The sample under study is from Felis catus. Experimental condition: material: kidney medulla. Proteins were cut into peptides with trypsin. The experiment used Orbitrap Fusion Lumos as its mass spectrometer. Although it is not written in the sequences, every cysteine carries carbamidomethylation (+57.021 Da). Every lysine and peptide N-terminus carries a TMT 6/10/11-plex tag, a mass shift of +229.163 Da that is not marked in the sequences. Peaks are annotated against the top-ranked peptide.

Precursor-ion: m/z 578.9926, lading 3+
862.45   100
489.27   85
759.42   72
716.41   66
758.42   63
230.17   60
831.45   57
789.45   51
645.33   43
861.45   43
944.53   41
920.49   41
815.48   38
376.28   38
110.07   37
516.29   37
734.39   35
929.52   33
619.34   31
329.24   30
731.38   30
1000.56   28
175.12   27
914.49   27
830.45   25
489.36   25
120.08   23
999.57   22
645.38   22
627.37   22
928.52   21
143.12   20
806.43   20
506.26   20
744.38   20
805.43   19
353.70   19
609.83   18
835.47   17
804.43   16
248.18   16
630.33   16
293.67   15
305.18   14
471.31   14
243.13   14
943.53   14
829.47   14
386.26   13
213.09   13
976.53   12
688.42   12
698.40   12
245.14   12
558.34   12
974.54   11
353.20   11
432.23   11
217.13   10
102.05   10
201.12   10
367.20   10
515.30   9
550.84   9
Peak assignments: 175.12 is y1 +R, 506.26 is y4 +ETT, 619.34 is y5 +I, 789.45 is y7 +GL, 920.49 is y8 +M, 329.24 is b1 +V, 471.31 is b3 +AA, 558.34 is b4 +S, 645.38 is b5 +S, 716.41 is b6 +A, 815.48 is b7 +V, 627.37 is b5-H2O, 698.40 is b6-H2O, 928.52 is b8-H2O, 688.42 is a6, 102.05 is imm E, 230.17 is tag ion
Call: VAASSAVMGLIETTR - 0.99
Mass error: +0.6 ppm
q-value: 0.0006
Protein match: Enoyl-CoA hydratase domain containing 2 (ECHDC2, A0ABI7ZA72)
Position in protein: 155-169
Precursor neutral mass: 1733.956 Da